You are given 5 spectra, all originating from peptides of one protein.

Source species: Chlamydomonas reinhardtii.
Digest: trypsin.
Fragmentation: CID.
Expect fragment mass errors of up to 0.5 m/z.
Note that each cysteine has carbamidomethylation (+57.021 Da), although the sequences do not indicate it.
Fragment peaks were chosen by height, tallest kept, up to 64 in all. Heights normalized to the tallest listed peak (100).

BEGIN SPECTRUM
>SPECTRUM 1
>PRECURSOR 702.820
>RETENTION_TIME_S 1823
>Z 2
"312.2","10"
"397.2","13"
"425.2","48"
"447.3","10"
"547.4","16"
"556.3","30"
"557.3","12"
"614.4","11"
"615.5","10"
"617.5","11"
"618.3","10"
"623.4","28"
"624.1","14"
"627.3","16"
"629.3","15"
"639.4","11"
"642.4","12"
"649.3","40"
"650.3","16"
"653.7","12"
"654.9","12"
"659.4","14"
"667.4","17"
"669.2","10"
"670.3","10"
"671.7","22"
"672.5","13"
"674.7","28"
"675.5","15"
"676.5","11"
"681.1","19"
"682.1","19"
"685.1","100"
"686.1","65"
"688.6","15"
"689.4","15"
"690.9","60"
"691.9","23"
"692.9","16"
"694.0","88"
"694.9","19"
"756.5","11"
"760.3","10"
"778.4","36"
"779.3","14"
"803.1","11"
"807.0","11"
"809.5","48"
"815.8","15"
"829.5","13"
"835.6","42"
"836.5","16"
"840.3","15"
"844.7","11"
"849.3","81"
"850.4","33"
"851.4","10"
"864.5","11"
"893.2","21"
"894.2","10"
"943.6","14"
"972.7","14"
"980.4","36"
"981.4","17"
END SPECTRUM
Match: (pyro)-QAELMAESDDGKK
Confidence: very strong, 99%
Peak identities: 312.2 is b3 | 397.2 is a4 | 425.2 is b4 | 447.3 is y4 | 547.4 is y10++ | 556.3 is b5 | 557.3 is b5 iso1 | 627.3 is b6 | 649.3 is y6 | 650.3 is y6 iso1 | 694.0 is parent-H2O++ | 760.3 is y7-H2O | 778.4 is y7 | 779.3 is y7 iso1 | 849.3 is y8 | 850.4 is y8 iso1 | 980.4 is y9 | 981.4 is y9 iso1

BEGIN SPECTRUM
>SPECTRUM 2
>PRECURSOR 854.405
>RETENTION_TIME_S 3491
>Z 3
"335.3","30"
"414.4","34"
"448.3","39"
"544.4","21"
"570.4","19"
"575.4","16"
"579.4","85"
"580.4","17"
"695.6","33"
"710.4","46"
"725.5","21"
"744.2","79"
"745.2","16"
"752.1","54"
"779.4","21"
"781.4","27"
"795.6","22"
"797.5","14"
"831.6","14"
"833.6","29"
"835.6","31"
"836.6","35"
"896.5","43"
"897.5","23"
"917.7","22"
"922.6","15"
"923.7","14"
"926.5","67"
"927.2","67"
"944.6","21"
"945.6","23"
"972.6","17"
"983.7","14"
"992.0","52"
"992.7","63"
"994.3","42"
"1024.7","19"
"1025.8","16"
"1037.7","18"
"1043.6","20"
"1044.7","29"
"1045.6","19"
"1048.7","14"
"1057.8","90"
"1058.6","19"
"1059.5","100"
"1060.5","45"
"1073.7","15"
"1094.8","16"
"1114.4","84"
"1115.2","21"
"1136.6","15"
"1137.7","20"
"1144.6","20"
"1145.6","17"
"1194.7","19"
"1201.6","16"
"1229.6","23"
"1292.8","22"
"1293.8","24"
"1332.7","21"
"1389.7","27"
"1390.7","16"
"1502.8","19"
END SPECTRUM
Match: IFINSPGGSVTAGMGIYDAMMLCR
Confidence: very strong, 99%
Peak identities: 335.3 is y2 | 448.3 is y3 | 575.4 is b5 | 579.4 is y4 | 580.4 is y4 iso1 | 695.6 is b15++ | 710.4 is y5 | 752.1 is b16++ | 781.4 is y6 | 795.6 is y14++ | 833.6 is b17++ | 896.5 is y7 | 897.5 is y7 iso1 | 926.5 is b19++ | 944.6 is a10 | 945.6 is y18++ | 972.6 is b10 | 992.0 is b20++ | 994.3 is y19++ | 1037.7 is y20++ | 1048.7 is b21-H2O++ | 1057.8 is b21++ | 1059.5 is y8 | 1060.5 is y8 iso1 | 1073.7 is b11 | 1094.8 is y21++ | 1114.4 is b22++ | 1144.6 is b12 | 1145.6 is b12 iso1 | 1201.6 is b13 | 1229.6 is y10 | 1332.7 is b14 | 1389.7 is b15 | 1390.7 is b15 iso1 | 1502.8 is b16

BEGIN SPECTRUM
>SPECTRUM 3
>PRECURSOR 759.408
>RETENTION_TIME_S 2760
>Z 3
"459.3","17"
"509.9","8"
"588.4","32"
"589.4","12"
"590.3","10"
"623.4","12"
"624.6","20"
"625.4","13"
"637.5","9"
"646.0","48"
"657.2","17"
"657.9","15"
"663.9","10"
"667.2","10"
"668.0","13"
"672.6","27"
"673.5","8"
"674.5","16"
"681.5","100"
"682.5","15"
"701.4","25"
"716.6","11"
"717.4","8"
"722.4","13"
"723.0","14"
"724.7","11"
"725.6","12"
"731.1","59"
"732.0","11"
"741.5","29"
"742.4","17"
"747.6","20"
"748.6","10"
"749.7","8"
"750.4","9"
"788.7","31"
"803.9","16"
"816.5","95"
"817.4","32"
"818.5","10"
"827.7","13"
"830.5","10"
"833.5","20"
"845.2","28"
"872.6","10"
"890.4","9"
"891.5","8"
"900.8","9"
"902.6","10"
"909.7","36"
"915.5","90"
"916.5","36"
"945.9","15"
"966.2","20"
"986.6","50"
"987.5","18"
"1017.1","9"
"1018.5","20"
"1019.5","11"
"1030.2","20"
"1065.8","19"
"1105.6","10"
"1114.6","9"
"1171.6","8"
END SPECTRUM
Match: IMIHQPLGGASGQAVDIEIQAK
Confidence: very strong, 99%
Peak identities: 459.3 is y4 | 509.9 is b10++ | 588.4 is y5 | 589.4 is y5 iso1 | 623.4 is b5 | 646.0 is b13++ | 681.5 is b14++ | 701.4 is y6 | 731.1 is b15++ | 788.7 is b16++ | 816.5 is y7 | 817.4 is y7 iso1 | 827.7 is y17++ | 833.5 is b7 | 845.2 is b17++ | 890.4 is b8 | 909.7 is b18++ | 915.5 is y8 | 916.5 is y8 iso1 | 966.2 is b19++ | 986.6 is y9 | 987.5 is y9 iso1 | 1018.5 is b10 | 1019.5 is b10 iso1 | 1030.2 is b20++ | 1065.8 is b21++ | 1105.6 is b11 | 1114.6 is y10 | 1171.6 is y11

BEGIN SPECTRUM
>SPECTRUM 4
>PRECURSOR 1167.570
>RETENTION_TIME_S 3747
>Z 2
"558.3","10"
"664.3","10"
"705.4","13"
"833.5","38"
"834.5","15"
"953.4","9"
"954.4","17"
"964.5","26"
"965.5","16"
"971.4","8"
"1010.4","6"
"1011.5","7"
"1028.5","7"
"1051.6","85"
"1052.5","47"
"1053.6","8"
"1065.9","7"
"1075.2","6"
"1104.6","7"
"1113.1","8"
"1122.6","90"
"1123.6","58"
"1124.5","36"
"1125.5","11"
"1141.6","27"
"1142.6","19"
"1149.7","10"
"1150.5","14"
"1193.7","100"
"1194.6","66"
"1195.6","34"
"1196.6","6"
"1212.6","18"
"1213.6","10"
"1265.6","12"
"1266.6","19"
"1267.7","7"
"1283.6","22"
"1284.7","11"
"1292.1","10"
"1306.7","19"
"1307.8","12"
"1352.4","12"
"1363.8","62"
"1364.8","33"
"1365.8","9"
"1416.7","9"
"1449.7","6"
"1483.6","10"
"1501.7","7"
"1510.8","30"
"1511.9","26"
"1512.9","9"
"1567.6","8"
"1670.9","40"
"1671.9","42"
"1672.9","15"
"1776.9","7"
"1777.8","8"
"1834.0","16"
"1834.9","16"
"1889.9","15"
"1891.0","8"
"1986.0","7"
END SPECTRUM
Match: ADVNTYCFGLAASMGAFLLGAGK
Confidence: very strong, 99%
Peak identities: 558.3 is y6 | 664.3 is b6 | 705.4 is y7 | 833.5 is y9 | 834.5 is y9 iso1 | 953.4 is b8-H2O | 954.4 is b8-NH3 | 964.5 is y10 | 965.5 is y10 iso1 | 971.4 is b8 | 1010.4 is b9-H2O | 1011.5 is b9-NH3 | 1028.5 is b9 | 1051.6 is y11 | 1052.5 is y11 iso1 | 1104.6 is y12-H2O | 1122.6 is y12 | 1123.6 is y12 iso1 | 1141.6 is b10 | 1142.6 is b10 iso1 | 1193.7 is y13 | 1194.6 is y13 iso1 | 1212.6 is b11 | 1213.6 is b11 iso1 | 1265.6 is b12-H2O | 1266.6 is b12-NH3 | 1267.7 is b12-NH3 iso1 | 1283.6 is b12 | 1284.7 is b12 iso1 | 1306.7 is y14 | 1307.8 is y14 iso1 | 1363.8 is y15 | 1364.8 is y15 iso1 | 1483.6 is b14-H2O | 1501.7 is b14 | 1510.8 is y16 | 1511.9 is y16 iso1 | 1670.9 is y17 | 1671.9 is y17 iso1 | 1776.9 is b17 | 1777.8 is b17 iso1 | 1834.0 is y18 | 1834.9 is y18 iso1 | 1889.9 is b18 | 1891.0 is b18 iso1 | 1986.0 is b19-NH3

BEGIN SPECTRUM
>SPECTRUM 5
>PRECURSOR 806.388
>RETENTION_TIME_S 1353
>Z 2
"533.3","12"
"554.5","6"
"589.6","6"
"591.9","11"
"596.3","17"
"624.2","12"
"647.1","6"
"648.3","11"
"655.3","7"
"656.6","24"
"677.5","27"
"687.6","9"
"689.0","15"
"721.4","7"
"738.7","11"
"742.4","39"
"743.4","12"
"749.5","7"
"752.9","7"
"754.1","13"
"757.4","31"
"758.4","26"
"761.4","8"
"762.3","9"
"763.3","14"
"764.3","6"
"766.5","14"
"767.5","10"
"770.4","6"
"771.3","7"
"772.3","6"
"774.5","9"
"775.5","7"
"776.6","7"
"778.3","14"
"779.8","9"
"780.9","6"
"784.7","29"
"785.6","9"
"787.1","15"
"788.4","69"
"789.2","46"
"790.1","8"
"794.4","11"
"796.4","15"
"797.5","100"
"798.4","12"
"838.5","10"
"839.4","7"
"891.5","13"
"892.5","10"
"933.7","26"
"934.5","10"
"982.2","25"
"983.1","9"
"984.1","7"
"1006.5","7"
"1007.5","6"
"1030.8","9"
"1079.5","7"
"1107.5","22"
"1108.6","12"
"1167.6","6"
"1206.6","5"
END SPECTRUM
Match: EEFVTDKDDMVKR
Confidence: very strong, 99%
Peak identities: 533.3 is y4 | 554.5 is y9++ | 648.3 is y5 | 677.5 is y11++ | 721.4 is b6 | 763.3 is y6 | 764.3 is y6 iso1 | 797.5 is parent-H2O++ | 891.5 is y7 | 1006.5 is y8 | 1079.5 is b9 | 1107.5 is y9 | 1108.6 is y9 iso1 | 1206.6 is y10

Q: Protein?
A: ATP-dependent Clp protease proteolytic subunit (CHLRE_12g500950v5, A8IJ60).

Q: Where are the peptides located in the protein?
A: IFINSPGGSVTAGMGIYDAMMLCR (108-131), ADVNTYCFGLAASMGAFLLGAGK (132-154), IMIHQPLGGASGQAVDIEIQAK (166-187), EEFVTDKDDMVKR (257-269), QAELMAESDDGKK (323-335).

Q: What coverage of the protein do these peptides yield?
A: 95 of 345 residues (28%).